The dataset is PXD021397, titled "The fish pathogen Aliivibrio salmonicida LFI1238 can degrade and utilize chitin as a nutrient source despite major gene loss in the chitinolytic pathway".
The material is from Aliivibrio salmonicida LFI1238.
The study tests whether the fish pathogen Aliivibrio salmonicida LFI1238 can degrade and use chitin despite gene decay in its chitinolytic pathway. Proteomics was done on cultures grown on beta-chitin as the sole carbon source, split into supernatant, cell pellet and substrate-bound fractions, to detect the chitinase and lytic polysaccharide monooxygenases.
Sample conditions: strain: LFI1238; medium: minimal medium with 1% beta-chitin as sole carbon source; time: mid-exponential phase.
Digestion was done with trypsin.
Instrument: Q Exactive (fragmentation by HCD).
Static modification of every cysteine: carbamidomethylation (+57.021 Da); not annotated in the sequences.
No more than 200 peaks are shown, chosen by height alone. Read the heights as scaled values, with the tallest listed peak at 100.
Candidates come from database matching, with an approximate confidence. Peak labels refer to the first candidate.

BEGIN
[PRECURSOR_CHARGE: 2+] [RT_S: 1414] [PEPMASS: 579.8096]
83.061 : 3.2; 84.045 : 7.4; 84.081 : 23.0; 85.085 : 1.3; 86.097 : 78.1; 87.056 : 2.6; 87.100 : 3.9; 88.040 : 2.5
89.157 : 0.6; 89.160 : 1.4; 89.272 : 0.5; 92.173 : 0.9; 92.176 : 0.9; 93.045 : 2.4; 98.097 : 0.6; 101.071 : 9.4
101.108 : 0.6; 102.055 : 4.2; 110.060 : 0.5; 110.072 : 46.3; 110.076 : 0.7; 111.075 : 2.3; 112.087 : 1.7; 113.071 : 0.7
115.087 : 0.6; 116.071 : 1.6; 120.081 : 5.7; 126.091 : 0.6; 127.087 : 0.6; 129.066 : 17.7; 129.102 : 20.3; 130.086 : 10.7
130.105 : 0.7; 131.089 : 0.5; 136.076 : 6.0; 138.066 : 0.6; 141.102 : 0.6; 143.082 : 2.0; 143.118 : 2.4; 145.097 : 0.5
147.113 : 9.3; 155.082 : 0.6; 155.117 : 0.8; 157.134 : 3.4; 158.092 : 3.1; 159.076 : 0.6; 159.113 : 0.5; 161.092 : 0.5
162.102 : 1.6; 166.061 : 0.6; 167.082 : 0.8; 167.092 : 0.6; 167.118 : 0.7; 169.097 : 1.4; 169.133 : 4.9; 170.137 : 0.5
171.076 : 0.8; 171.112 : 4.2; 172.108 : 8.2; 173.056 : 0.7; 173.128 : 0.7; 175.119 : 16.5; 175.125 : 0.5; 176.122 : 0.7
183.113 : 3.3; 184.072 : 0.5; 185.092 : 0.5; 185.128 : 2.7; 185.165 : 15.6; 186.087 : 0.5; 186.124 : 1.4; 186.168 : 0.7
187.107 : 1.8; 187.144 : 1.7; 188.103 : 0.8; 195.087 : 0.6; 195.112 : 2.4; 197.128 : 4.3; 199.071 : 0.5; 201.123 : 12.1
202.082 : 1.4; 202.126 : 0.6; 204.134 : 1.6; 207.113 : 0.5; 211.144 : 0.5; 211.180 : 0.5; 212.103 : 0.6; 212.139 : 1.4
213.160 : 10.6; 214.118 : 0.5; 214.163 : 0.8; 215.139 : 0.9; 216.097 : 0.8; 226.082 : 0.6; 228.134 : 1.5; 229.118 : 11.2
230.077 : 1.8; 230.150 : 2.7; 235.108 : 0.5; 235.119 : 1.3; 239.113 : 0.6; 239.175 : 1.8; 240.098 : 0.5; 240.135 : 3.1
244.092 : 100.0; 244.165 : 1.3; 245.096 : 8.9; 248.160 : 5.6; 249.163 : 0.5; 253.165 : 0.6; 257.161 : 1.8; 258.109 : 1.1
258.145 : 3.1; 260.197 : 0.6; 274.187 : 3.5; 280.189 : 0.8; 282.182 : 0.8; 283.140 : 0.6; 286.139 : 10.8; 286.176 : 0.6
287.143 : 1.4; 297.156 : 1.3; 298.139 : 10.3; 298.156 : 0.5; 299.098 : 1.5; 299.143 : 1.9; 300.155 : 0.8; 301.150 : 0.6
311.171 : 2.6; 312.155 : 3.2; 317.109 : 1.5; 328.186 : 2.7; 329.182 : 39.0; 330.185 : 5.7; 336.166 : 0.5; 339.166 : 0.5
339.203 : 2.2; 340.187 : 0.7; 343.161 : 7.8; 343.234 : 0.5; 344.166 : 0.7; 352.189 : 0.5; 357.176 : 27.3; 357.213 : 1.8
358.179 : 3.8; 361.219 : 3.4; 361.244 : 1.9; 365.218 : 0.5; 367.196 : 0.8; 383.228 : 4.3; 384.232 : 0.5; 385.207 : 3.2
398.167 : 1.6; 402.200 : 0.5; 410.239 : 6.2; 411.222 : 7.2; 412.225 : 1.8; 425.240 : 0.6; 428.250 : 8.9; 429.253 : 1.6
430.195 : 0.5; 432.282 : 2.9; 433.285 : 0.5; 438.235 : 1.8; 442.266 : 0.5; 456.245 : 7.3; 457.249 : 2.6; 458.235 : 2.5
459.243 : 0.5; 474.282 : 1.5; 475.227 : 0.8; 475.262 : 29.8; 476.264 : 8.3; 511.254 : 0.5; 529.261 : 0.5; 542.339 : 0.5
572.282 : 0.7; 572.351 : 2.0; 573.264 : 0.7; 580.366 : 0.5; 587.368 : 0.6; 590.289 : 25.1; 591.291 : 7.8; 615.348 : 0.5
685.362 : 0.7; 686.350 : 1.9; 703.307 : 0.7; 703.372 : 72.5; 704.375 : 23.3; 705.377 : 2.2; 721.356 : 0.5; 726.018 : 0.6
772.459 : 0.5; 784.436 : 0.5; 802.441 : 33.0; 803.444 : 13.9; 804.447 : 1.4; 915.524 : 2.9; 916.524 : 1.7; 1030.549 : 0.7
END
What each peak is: 175.119 (y1 +R), 274.187 (y2 +V), 361.219 (y3 +S), 475.262 (y4 +N), 590.289 (y5 +D), 703.372 (y6 +I), 352.189 (y6^2), 802.441 (y7 +V), 915.524 (y8 +L), 1030.549 (y9 +D), 129.066 (b2 +AG), 244.092 (b3 +D), 357.176 (b4 +L), 456.245 (b5 +V), 158.092 (y1-17), 257.161 (y2-17), 457.249 (y4-18), 458.235 (y4-17), 572.282 (y5-18), 573.264 (y5-17), 685.362 (y6-18), 686.350 (y6-17), 784.436 (y7-18), 226.082 (b3-18), 339.166 (b4-18), 438.235 (b5-18), 101.071 (a2), 216.097 (a3), 329.182 (a4), 428.250 (a5), 159.113 (int. SV-28), 169.097 (int. SV-18), 173.056 (int. GD), 184.072 (int. NS-18), 185.165 (int. LV-28), 187.107 (int. SV), 201.123 (int. DL-28), 202.082 (int. NS), 213.160 (int. LV), 229.118 (int. DL), 230.077 (int. DN), 283.140 (int. NSV-18), 286.139 (int. GDL), 299.098 (int. DNS-18), 301.150 (int. NSV), 317.109 (int. DNS), 328.186 (int. DLV), 343.161 (int. IDN), 385.207 (int. GDLV), 430.195 (int. IDNS), 86.097 (immonium L/I), 87.056 (immonium N), 88.040 (immonium D), 112.087 (immonium R-17), 87.100 (immonium L/I isotope), 176.122 (y1 isotope), 186.168 (int. LV-28 isotope), 202.126 (int. DL-28 isotope), 214.163 (int. LV isotope), 245.096 (b3 isotope), 287.143 (int. GDL isotope), 330.185 (a4 isotope), 344.166 (int. IDN isotope), 358.179 (b4 isotope), 429.253 (a5 isotope), 476.264 (y4 isotope), 591.291 (y5 isotope), 704.375 (y6 isotope), 705.377 (y6 2nd isotope), 803.444 (y7 isotope), 804.447 (y7 2nd isotope), 916.524 (y8 isotope)
Proposed sequence: AGDLVIDNSVR
How sure: 0.99
Molecular formula: C48H83N15O18
Precursor mass error: +0.5 ppm
Bonds covered: 9 of 10
From protein: ATP synthase subunit delta (atpH, B6EHU0)
Residues: 155-165
Neutral mass: 1157.605 Da